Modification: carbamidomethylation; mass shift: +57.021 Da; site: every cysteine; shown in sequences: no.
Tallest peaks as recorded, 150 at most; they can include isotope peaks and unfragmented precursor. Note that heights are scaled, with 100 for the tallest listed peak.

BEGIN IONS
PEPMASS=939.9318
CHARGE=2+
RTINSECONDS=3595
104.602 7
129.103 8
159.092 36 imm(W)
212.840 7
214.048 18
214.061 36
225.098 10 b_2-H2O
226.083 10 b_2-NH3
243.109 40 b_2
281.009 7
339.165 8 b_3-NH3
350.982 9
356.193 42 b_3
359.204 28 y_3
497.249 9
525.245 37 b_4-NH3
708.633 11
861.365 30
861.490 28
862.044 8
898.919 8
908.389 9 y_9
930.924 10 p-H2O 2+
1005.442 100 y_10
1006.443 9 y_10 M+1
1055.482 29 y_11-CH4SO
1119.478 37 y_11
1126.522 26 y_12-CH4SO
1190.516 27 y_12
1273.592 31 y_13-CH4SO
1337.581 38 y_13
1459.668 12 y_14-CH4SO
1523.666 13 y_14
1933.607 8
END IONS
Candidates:
* QNLWFANPGGSNSM[+15.9949]PSR (0.99)
PTMs: oxidation on M14 | Error: +0.6 ppm | Backbone bonds with an ion: 8 of 16 | Neutral mass: 1877.849 Da | Residues the ladder does not order: Q1-N2, G9-M14, P15-R17

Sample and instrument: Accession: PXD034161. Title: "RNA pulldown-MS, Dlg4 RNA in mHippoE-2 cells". Taxonomy: Mus musculus. Experimental condition: strain: mHippoE-2; material: hippocampal cell line lysate; extract: RNA pulldown, streptavidin-agarose, biotin elution. enzyme=trypsin. The instrument was Q Exactive HF.